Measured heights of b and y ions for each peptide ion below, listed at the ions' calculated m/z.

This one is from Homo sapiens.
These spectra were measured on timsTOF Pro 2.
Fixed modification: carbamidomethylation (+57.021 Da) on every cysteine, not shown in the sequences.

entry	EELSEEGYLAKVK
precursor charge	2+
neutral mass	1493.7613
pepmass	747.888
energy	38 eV
m/z  I(rel)  label
259.092  58  b2
372.177  100  b3
374.276  56  y3
445.313  50  y4
459.209  49  b4
558.397  61  y5
721.461  17  y6
774.315  83  b7
778.482  44  y7
907.525  62  y8
1036.567  55  y9
1121.500  50  b10
1123.599  38  y10
1236.683  33  y11

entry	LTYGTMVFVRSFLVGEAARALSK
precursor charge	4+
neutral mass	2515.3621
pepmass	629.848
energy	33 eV
m/z  I(rel)  label
347.229  53  y3
423.246  89  y8++
451.756  100  y9++
501.291  61  y10++
645.404  48  y6
716.441  31  y7
802.468  5  y15++
845.484  40  y8
876.002  77  y16++
900.971  35  b16++
902.505  73  y9
925.536  37  y17++
991.056  64  y18++
1001.574  56  y10
1041.580  77  y19++
1070.091  24  y20++
1114.658  50  y11

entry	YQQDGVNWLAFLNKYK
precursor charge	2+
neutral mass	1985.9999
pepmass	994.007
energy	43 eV
m/z  I(rel)  label
420.188  56  b3
535.215  41  b4
552.314  65  y4
665.398  76  y5
691.305  63  b6
812.466  69  y6
883.504  65  y7
996.588  46  y8
1104.511  44  b9
1182.667  98  y9
1296.710  100  y10
1567.827  28  y13

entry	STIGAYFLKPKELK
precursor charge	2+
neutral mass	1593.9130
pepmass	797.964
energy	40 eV
m/z  I(rel)  label
260.197  70  y2
614.387  77  y5
742.482  50  y6
853.445  89  b8
855.566  100  y7
981.540  77  b9
1002.635  84  y8
1406.841  79  y12
1448.815  57  b13

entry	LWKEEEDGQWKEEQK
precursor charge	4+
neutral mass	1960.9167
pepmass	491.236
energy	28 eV
m/z  I(rel)  label
275.171  12  y2
331.179  59  y5++
404.214  38  y3
424.219  32  y6++
488.248  24  y7++
494.225  22  b8++
516.759  60  y8++
533.257  15  y4
557.308  31  b4
574.273  100  y9++
638.794  50  y10++
661.352  69  y5
686.351  16  b5
703.315  3  y11++
767.836  26  y12++
779.862  34  b12++
815.393  24  b6
831.884  34  y13++
847.431  44  y6
975.489  14  y7
1032.511  29  y8
1147.538  28  y9
1276.580  23  y10

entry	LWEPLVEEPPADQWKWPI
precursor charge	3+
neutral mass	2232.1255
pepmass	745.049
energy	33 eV
m/z  I(rel)  label
229.155  11  y2
300.171  35  b2
415.234  87  y3
429.213  53  b3
486.751  52  y7++
543.329  35  y4
619.322  100  y10++
639.350  54  b5
683.843  43  y11++
729.408  49  y5
738.419  36  b6
857.467  29  y6
867.461  33  b7
902.967  71  y15++
909.957  33  b15++
972.494  34  y7
996.504  34  b8
1002.996  36  b16++
1043.531  44  y8
1051.523  15  b17++
1140.584  32  y9
1237.636  69  y10
1366.679  37  y11

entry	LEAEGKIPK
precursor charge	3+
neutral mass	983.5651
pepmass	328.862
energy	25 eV
m/z  I(rel)  label
244.166  46  y2
271.687  97  y5++
357.250  70  y3
371.727  89  y7++
500.235  40  b5
542.366  100  y5
628.330  17  b6
671.409  65  y6
742.446  48  y7

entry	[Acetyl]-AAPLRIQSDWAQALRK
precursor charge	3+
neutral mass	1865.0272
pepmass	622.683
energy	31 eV
m/z  I(rel)  label
282.145  3  b3
343.719  14  y6++
395.229  6  b4
396.740  17  b7++
416.298  24  y3
436.759  31  y7++
440.256  16  b8++
487.335  71  y4
494.272  17  y8++
497.769  17  b9++
537.788  13  y9++
551.330  19  b5
590.809  18  b10++
615.394  100  y5
626.328  26  b11++
658.359  13  y11++
664.414  15  b6
686.431  81  y6
725.875  12  b13++
736.410  14  y12++
792.473  8  b7
792.952  30  y13++
841.478  72  y14++
860.468  20  b15++
872.510  8  y7
876.997  28  y15++
879.505  14  b8
987.537  18  y8
994.532  76  b9
1074.569  7  y9
1180.611  22  b10
1251.648  5  b11
1315.712  6  y11
1450.744  16  b13

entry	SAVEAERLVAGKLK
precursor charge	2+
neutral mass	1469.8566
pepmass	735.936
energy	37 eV
m/z  I(rel)  label
516.350  60  y5
743.368  31  b7
955.521  100  b9
1026.558  64  b10
1083.579  50  b11
1084.684  39  y10
1211.674  94  b12
1213.726  93  y11

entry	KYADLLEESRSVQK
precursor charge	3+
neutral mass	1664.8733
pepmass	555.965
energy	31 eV
m/z  I(rel)  label
275.171  35  y2
292.166  30  b2
352.703  14  b6++
352.706  46  y6++
417.224  28  b7++
417.227  27  y7++
461.272  43  y4
478.230  31  b4
481.745  33  b8++
538.291  57  y9++
591.314  49  b5
594.833  67  y10++
603.312  18  b10++
617.373  18  y5
646.828  18  b11++
652.346  26  y11++
687.865  62  y12++
696.362  36  b12++
704.398  18  b6
704.405  45  y6
760.391  32  b13++
769.396  100  y13++
833.440  16  b7
833.448  27  y7
962.483  27  b8
962.490  13  y8
1075.574  22  y9
1188.658  8  y10
1303.685  32  y11

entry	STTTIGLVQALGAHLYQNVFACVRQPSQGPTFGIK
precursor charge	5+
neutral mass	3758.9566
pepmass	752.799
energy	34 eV
m/z  I(rel)  label
391.182  69  b4
504.266  70  b5
561.288  66  b6
662.387  65  y6
674.372  70  b7
707.894  100  y13++
719.409  13  y7
787.909  33  y14++
823.428  91  y15++
896.962  63  y16++
934.997  42  b18++
984.531  31  b19++
1003.517  97  y18++
1031.552  71  y10
1067.547  88  y19++
1159.611  38  y11
1173.599  40  b22++
1213.679  49  b13
1315.712  8  y12